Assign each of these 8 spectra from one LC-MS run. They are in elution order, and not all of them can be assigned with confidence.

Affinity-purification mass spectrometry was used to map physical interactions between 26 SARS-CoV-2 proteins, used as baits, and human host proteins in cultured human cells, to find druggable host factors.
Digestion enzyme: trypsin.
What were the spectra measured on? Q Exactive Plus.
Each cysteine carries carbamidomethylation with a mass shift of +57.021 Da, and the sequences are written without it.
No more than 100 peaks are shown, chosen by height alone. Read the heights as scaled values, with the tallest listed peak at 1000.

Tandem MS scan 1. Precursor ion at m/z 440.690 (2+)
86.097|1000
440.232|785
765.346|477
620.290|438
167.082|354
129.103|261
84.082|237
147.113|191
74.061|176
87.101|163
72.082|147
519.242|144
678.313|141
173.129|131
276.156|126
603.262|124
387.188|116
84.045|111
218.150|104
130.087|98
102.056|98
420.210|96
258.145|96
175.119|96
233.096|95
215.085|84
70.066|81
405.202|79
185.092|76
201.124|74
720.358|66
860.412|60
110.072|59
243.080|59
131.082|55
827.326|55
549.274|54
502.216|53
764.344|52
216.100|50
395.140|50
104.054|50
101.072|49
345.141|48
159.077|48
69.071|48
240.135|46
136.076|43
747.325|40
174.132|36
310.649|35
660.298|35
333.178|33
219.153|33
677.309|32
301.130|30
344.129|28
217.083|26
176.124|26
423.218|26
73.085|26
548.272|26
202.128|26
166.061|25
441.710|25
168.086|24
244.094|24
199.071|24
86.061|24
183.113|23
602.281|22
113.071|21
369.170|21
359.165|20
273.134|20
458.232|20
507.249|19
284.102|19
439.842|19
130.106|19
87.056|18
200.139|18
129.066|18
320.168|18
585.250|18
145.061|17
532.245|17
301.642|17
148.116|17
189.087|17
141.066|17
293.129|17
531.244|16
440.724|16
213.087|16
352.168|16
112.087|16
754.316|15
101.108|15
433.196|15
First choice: EMTNEEK
Est. probability: 98%
Molecular formula: C34H57N9O16S; Intensity explained: 33%
Ion assignments:
74.061: Imm-T
84.045: Imm-E-H2O
84.082: Imm-K-NH3
87.056: Imm-N
101.108: Imm-K
102.056: a1
104.054: Imm-M
129.103: y1-H2O
130.087: y1-NH3
130.106: y1-H2O isotope
147.113: y1
148.116: y1 isotope
233.096: a2
243.080: b2-H2O
258.145: y2-H2O
276.156: y2
301.642: y5-H2O++
310.649: y5++
344.129: b3-H2O
345.141: internal-TNE
387.188: y3-H2O
405.202: y3
502.216: y4-NH3
519.242: y4
602.281: y5-H2O
603.262: y5-NH3
620.290: y5

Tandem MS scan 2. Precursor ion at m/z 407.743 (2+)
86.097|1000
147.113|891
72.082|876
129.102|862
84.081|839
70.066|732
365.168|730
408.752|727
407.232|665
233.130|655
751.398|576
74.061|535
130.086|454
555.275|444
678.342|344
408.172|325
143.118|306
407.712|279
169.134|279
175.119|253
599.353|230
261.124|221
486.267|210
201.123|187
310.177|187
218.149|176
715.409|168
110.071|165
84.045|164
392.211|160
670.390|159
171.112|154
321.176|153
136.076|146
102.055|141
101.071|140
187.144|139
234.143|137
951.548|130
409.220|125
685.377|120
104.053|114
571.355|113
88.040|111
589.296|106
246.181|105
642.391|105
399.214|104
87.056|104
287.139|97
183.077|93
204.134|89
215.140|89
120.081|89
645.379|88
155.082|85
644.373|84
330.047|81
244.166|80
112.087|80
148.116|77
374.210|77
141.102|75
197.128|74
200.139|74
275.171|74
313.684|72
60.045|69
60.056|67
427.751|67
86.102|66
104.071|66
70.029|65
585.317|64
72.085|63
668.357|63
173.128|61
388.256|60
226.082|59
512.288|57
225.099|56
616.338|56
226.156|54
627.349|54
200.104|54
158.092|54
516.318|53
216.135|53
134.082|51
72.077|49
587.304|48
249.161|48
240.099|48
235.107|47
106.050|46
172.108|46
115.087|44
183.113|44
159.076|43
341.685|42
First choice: VAQQLAGK
Est. probability: 99%
Molecular formula: C35H63N11O11; Intensity explained: 33%
Ion assignments:
72.082: Imm-V
84.045: Imm-Q-NH3
84.081: Imm-K-NH3
86.097: Imm-L/I
101.071: Imm-Q
129.102: y1-H2O
130.086: y1-NH3
143.118: a2
147.113: y1
148.116: y1 isotope
171.112: b2
204.134: y2
275.171: y3
388.256: y4
516.318: y5
627.349: y6-NH3
644.373: y6
715.409: y7

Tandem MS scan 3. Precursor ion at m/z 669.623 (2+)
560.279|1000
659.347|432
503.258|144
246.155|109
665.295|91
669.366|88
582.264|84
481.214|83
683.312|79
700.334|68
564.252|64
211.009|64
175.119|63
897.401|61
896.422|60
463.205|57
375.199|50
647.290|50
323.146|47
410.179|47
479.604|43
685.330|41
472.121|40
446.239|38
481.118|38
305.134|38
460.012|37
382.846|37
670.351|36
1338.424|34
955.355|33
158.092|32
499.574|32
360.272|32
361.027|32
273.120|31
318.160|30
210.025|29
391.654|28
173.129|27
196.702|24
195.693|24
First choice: no confident match

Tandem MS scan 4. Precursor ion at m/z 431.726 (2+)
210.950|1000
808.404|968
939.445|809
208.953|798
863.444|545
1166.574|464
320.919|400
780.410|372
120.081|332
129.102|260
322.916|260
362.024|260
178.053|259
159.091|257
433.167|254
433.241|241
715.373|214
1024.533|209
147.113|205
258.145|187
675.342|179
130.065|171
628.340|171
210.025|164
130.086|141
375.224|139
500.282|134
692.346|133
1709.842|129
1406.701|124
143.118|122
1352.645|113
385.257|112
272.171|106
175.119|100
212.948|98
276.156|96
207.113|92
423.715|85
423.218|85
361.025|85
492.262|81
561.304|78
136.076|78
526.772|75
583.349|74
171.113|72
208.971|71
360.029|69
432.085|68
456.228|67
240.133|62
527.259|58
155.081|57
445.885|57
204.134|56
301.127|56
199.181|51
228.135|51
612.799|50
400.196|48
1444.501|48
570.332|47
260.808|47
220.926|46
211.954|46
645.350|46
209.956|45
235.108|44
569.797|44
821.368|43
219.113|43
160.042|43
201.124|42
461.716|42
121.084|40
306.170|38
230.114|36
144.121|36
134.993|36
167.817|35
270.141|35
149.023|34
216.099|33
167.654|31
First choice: FSQDLPR
Est. probability: 90%
Molecular formula: C38H59N11O12; Intensity explained: 10%
Ion assignments:
120.081: Imm-F
121.084: Imm-F isotope
175.119: y1
207.113: a2
235.108: b2
272.171: y2
385.257: y3
500.282: y4
628.340: y5
715.373: y6
Probable second peptide in the scan: RKEQEHMINWVEK, 4+, precursor 432.47. Ions: y1 147.113, y2 276.156, y3 375.224, y4 561.304, y5 675.342, b6 808.404, b7 939.445, b9 1166.574, b10 1352.645

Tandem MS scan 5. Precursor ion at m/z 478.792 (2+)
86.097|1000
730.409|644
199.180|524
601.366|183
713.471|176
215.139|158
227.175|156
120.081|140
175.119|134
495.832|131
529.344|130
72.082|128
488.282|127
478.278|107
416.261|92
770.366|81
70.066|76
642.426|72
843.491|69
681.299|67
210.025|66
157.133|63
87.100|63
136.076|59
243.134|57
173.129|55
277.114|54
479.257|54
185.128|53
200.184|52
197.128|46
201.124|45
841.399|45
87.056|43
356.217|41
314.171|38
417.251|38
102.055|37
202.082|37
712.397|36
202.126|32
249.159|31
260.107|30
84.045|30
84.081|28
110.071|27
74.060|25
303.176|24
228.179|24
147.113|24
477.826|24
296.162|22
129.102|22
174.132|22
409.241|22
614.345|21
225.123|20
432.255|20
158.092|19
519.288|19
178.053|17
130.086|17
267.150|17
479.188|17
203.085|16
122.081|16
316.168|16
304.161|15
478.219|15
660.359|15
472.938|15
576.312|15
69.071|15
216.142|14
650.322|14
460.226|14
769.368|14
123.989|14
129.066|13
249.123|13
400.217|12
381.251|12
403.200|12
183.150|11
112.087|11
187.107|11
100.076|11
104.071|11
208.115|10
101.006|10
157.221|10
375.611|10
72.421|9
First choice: LIELALER
Est. probability: 98%
Molecular formula: C43H77N11O13; Intensity explained: 60%
Ion assignments:
84.045: Imm-E-H2O
86.097: Imm-L/I
87.100: Imm-L/I isotope
102.055: Imm-E
112.087: Imm-R-NH3
157.133: internal-LA-CO
158.092: y1-NH3
175.119: y1
185.128: internal-LA
199.180: a2
200.184: a2 isotope
215.139: internal-IE-CO
216.142: internal-IE-CO isotope
225.123: internal-IE-H2O
227.175: b2
228.179: b2 isotope
243.134: internal-IE
296.162: internal-ELA-H2O
304.161: y2
314.171: internal-ELA
356.217: b3
400.217: y3-NH3
417.251: y3
488.282: y4
601.366: y5
712.397: y6-H2O
730.409: y6
843.491: y7

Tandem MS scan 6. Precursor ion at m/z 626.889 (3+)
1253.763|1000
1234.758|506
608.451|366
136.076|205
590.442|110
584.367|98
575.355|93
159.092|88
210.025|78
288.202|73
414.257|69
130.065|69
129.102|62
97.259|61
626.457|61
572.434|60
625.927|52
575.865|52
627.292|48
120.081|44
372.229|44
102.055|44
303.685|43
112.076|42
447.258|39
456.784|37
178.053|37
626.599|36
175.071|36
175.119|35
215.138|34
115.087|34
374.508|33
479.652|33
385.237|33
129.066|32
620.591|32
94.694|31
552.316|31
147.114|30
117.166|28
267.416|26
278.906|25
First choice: no peptide assigned

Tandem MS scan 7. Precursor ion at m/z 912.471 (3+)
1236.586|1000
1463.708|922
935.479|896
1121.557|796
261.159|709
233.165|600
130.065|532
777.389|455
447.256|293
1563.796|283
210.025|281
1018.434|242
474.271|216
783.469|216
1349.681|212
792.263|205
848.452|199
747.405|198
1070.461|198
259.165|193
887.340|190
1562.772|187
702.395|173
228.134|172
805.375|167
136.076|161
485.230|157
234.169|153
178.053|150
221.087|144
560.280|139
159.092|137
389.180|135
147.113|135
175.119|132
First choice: unidentified

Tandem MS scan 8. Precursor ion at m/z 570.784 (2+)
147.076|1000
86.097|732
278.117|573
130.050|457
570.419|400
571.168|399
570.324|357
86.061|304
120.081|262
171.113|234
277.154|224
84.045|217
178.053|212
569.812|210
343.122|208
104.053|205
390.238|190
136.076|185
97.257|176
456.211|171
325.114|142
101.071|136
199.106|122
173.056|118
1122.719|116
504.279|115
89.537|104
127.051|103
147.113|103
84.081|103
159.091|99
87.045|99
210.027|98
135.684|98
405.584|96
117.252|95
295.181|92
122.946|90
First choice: GDSTIYLLMQ
Est. probability: 80%
Ion assignments:
84.045: Imm-Q-NH3
86.097: Imm-L/I
101.071: Imm-Q
104.053: Imm-M
130.050: y1-NH3
136.076: Imm-Y
147.076: y1
173.056: b2
277.154: internal-IY
278.117: y2
343.122: b4-H2O
390.238: internal-IYL
456.211: b5-H2O
504.279: y4